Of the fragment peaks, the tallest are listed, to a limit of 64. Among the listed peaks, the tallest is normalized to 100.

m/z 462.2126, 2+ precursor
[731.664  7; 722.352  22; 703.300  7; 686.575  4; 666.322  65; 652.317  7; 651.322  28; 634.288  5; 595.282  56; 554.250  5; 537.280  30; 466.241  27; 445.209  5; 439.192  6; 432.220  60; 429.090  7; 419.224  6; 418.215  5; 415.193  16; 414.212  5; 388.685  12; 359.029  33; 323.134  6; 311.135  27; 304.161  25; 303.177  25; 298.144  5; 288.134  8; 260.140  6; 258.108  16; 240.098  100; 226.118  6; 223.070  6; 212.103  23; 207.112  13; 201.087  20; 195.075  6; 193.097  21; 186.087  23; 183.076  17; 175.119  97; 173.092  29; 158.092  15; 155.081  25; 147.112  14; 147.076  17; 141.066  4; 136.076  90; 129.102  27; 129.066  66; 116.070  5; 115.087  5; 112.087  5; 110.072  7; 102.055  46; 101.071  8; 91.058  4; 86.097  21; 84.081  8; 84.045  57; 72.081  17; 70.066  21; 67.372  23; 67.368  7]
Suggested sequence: EQAYQER, 98%
Modified residues: none
Theoretical neutral mass: 922.4145 Da
Intensity explained: 51%
Backbone bonds with an ion: 5 of 6
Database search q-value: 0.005
Organism: Homo sapiens
Neutral mass: 922.411 Da
Fragment annotation: 175.119 -> y1; 304.161 -> y2; 432.220 -> y3; 595.282 -> y4; 298.144 -> y4++; 666.322 -> y5; 258.108 -> b2; 158.092 -> y1-NH3; 414.212 -> y3-H2O; 415.193 -> y3-NH3; 388.685 -> y6-H2O++; 240.098 -> b2-H2O; 311.135 -> b3-H2O; 102.055 -> a1; 84.045 -> imm E-H2O; 101.071 -> imm Q; 112.087 -> imm R-NH3; 136.076 -> imm Y

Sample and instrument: The material is from Homo sapiens. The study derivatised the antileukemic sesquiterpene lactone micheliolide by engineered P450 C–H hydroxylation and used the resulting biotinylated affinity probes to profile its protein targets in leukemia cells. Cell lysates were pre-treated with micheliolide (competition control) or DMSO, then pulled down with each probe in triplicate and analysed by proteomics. Experimental condition: strain: M9-ENL1; material: cell lysate; extract: neutravidin pull-down with biotinylated micheliolide probe. The protein sample was treated with trypsin for digestion. Instrument: Q Exactive Plus (fragmentation by HCD).